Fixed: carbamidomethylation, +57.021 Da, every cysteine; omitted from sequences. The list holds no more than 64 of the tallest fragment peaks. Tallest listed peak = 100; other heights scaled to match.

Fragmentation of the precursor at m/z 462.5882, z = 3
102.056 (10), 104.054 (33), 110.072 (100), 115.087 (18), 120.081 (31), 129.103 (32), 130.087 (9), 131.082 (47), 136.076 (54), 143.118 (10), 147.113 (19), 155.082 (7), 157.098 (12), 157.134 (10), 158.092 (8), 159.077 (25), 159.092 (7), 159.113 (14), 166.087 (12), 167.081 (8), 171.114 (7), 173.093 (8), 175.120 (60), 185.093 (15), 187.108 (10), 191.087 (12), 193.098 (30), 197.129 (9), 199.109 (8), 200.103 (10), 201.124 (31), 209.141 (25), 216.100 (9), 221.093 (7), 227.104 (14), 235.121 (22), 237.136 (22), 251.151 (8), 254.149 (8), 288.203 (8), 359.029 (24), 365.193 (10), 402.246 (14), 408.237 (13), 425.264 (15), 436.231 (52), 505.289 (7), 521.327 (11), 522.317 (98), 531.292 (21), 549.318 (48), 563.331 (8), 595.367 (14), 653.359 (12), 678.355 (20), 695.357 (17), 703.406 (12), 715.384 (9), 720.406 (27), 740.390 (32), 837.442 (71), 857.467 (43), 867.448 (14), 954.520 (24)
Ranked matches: {"HVGAALPSMPHIR": "99%"}
Modifications: none | Formula: C61H100N20O15S | Calculated mass: 1384.7398 Da | Precursor mass error: +2.2 ppm | Intensity explained: 52% | Cleavages seen: 10 of 12 | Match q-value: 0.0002 | Protein match: 3-phosphoshikimate 1-carboxyvinyltransferase (aroA1, A0ABY3Z0P3)
Assignments:
y1 175.120
y2 288.203
y3 425.264
y4 522.317
y5 653.359
y6 740.390
y7 837.442
b2 237.136
b4 365.193
b5 436.231
b6 549.318
y1-NH3 158.092
y3-NH3 408.237
y4-NH3 505.289
b8-H2O 715.384
a2 209.141
int(VG-CO) 129.103
int(VG) 157.098
int(PS-H2O) 167.081
int(PS) 185.093
int(GAA) 200.103
int(PH) 235.121
int(HI) 251.151
imm(M) 104.054
imm(H) 110.072

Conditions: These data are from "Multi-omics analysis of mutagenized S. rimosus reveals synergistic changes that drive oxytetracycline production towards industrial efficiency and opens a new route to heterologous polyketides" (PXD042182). This one is from Streptomyces rimosus subsp. rimosus. The sample: material: cells. The peptides result from digestion with trypsin. Instrument of acquisition: Q Exactive HF. The peak lists were processed by MaxQuant, which moves fragments of known charge to their 1+ m/z.